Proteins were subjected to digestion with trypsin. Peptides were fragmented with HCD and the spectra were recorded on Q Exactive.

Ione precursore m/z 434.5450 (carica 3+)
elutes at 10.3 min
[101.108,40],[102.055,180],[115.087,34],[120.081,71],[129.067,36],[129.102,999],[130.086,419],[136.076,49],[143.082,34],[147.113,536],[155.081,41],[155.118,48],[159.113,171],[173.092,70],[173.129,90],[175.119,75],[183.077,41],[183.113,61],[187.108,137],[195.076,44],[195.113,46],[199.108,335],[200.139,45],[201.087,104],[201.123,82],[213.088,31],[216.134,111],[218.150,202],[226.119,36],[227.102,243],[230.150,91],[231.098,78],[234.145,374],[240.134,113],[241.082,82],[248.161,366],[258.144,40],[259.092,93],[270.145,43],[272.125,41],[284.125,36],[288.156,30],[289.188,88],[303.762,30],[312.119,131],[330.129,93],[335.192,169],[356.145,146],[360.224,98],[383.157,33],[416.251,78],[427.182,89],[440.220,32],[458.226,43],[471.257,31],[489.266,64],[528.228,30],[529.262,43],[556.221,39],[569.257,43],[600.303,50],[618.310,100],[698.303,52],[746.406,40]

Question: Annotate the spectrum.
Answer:
  147.113 y1 +K
  218.150 y2 +A
  289.188 y3 +A
  360.224 y4 +A
  489.266 y5 +E
  618.310 y6 +E
  746.406 y7 +K
  227.102 b2 +PE
  356.145 b3 +E
  427.182 b4 +A
  556.221 b5 +E
  129.102 y1-H2O
  130.086 y1-NH3
  200.139 y2-H2O
  201.123 y2-NH3
  471.257 y5-H2O
  600.303 y6-H2O
  529.262 y10-H2O(2+)
  569.257 b11-H2O(2+)
  199.108 a2
  528.228 a5
  272.125 int EAA
  312.119 int EEA-H2O
  330.129 int EEA
  458.226 int EAEK
  101.108 immonium K
  102.055 immonium E

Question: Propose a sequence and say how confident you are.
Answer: PEEAEKEEAAAK, confident, 99%

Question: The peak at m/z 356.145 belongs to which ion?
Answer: The m/z 356.145 peak is b3, meaning the first 3 residues (PEE), charge 1+.

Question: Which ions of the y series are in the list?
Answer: y1, y2, y3, y4, y5, y6 and y7.

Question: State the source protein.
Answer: Small ribosomal subunit protein uS2 (sta, P38979), residues 207 to 218 (not unique: other genes encoding it, 1).

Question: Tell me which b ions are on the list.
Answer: b2, b3, b4 and b5.